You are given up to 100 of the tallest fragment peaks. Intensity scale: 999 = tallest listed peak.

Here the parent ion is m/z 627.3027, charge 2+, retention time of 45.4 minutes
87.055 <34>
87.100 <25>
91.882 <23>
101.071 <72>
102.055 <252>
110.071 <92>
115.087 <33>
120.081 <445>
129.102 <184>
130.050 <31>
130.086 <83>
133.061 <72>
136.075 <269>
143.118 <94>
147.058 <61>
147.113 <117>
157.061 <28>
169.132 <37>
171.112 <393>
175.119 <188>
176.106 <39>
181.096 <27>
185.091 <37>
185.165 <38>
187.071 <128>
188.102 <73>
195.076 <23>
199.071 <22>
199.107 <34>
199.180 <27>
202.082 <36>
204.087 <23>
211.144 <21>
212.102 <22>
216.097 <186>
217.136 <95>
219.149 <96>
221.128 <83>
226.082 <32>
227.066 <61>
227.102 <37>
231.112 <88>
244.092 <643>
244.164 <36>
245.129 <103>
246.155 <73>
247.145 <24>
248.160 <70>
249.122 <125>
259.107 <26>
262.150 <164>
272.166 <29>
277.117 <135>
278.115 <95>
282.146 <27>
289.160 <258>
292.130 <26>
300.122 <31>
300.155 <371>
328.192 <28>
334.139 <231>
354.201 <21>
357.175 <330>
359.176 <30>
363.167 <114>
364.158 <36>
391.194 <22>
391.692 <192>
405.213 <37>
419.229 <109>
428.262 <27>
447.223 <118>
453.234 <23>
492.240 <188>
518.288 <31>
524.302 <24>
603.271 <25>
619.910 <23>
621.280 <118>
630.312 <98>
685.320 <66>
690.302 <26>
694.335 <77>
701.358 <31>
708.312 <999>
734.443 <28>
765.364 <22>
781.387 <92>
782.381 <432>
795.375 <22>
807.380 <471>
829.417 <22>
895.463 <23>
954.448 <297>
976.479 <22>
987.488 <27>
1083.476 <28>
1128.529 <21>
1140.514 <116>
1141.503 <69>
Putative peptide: LGEFVSETESR
Conf.: 0.99
Error: -2.2 ppm
Share of listed intensity explained: 43%
Backbone bonds with an ion: 10 of 10
Taxon: Homo sapiens
Termini: one end was not made by the enzyme
Residues whose order the peaks leave open: none
Peak labels:
102.055  imm(E)
120.081  imm(F)
143.118  a2
171.112  b2
175.119  y1
262.150  y2
282.146  b3-H2O
300.155  b3
334.139  int GEF
391.194  y3
419.229  a4
447.223  b4
492.240  y4
603.271  y5-H2O
621.280  y5
690.302  y6-H2O
708.312  y6
807.380  y7
954.448  y8
1140.514  y10

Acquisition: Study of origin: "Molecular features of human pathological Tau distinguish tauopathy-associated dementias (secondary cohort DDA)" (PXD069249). organism=Homo sapiens. Conditions of this sample: material: brain tissue, Brodmann area 39; extract: sarkosyl-insoluble fraction; clinical group: corticobasal degeneration. The sample was digested using trypsin. Mass spectrometer: Q Exactive HF. Fragmentation method: HCD.